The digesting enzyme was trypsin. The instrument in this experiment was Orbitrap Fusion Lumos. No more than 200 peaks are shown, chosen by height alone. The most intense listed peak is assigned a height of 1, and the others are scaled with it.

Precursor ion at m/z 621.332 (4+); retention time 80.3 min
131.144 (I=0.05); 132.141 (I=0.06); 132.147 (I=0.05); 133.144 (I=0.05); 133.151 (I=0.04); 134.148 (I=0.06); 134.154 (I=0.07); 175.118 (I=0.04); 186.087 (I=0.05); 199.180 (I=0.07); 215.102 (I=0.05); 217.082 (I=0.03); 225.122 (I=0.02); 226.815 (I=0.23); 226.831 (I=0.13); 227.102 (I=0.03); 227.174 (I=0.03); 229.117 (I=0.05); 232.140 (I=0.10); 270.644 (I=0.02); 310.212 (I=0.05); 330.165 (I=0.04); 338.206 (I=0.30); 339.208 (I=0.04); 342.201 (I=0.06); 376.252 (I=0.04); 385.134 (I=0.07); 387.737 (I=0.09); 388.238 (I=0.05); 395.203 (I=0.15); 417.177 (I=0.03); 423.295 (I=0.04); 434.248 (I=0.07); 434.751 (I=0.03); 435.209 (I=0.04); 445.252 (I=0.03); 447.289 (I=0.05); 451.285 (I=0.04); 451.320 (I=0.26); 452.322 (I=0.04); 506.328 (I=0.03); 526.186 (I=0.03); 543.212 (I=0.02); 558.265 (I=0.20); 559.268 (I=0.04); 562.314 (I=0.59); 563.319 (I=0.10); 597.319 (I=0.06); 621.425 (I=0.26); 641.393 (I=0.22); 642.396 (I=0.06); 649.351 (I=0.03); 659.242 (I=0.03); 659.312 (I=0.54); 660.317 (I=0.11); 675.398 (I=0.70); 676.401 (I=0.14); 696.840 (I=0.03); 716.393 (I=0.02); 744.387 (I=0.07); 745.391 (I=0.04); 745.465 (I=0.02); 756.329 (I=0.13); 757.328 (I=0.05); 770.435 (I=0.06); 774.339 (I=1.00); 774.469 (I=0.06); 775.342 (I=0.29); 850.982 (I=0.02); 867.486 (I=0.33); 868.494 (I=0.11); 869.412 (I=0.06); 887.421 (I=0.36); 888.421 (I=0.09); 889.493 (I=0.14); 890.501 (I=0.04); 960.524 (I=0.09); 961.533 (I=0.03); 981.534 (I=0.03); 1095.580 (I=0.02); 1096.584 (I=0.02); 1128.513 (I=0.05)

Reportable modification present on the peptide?
Yes, as follows: a TMTpro tag on the N-terminus, oxidation to kynurenine on W16 and a TMTpro tag on K17.

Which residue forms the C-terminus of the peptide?
It is lysine (K).

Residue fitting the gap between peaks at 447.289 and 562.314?
Observed difference: 115.025. Matching residue: aspartate (D). Residue mass: 115.027.

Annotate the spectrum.
- y(1), 451.320
- y(2), 641.393
- y(3), 770.435
- y(4), 867.486
- y(4)^2, 434.248
- y(5), 981.534
- y(6), 1095.580
- b(1), 376.252
- b(2), 447.289
- b(3), 562.314
- b(4), 675.398
- b(5), 774.469
- b(6), 889.493
- b(7), 960.524
- y(9)-NH3^2, 696.840
- PEW(+3.99) internal, 417.177
- tag reporter, 131.144
- tag reporter, 132.141
- tag reporter, 132.147
- tag reporter, 133.144
- tag reporter, 133.151
- tag reporter, 134.148
- tag reporter, 134.154
- y(4)^2 iso1, 434.751
- y(1) iso1, 452.322
- b(3) iso1, 563.319
- y(2) iso1, 642.396
- b(4) iso1, 676.401
- y(4) iso1, 868.494
- b(6) iso1, 890.501
- b(7) iso1, 961.533
- y(6) iso1, 1096.584

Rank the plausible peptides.
(+304.21)-AADLVDALGQENNPEW(+3.99)K(+304.21) (very likely)

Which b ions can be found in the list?
b1, b2, b3, b4, b5, b6 and b7.